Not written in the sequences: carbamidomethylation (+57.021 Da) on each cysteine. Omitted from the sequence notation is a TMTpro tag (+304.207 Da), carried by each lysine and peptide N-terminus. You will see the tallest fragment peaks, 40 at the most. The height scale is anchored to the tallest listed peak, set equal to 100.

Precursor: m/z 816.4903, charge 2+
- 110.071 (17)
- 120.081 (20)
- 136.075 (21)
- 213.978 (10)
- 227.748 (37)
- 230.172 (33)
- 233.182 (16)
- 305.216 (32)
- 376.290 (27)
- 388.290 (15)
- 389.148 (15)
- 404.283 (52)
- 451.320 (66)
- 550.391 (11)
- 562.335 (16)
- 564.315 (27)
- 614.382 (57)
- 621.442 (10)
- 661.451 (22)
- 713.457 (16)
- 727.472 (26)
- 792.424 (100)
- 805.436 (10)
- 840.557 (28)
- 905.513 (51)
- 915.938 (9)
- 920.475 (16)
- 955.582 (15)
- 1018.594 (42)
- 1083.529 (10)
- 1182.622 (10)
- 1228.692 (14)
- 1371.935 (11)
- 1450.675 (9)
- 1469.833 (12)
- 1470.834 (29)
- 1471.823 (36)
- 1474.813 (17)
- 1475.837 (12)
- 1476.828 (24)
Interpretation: VCLDIIYK
Estimated probability: 99%
Also possible: none
Calculated monoisotopic mass: 1630.9613 Da; Precursor mass error: +2.9 ppm; Cleavages seen: 7 of 7
Peak assignments:
- 110.071 (17) ?
- 120.081 (20) ?
- 136.075 (21) immonium Y
- 213.978 (10) ?
- 227.748 (37) ?
- 230.172 (33) ?
- 233.182 (16) ?
- 305.216 (32) tag ion
- 376.290 (27) a1
- 388.290 (15) ?
- 389.148 (15) int CLD
- 404.283 (52) b1
- 451.320 (66) y1
- 550.391 (11) ?
- 562.335 (16) ?
- 564.315 (27) b2
- 614.382 (57) y2
- 621.442 (10) ?
- 661.451 (22) ?
- 713.457 (16) ?
- 727.472 (26) y3
- 792.424 (100) b4
- 805.436 (10) ?
- 840.557 (28) y4
- 905.513 (51) b5
- 915.938 (9) ?
- 920.475 (16) ?
- 955.582 (15) y5
- 1018.594 (42) b6
- 1083.529 (10) ?
- 1182.622 (10) ?
- 1228.692 (14) y7
- 1371.935 (11) ?
- 1450.675 (9) ?
- 1469.833 (12) ?
- 1470.834 (29) ?
- 1471.823 (36) ?
- 1474.813 (17) ?
- 1475.837 (12) ?
- 1476.828 (24) ?

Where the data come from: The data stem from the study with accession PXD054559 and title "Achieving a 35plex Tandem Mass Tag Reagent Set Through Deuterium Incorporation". Sample species: Homo sapiens. Experimental condition: material: cells. The digesting enzyme was trypsin. Precursor fragmentation: HCD.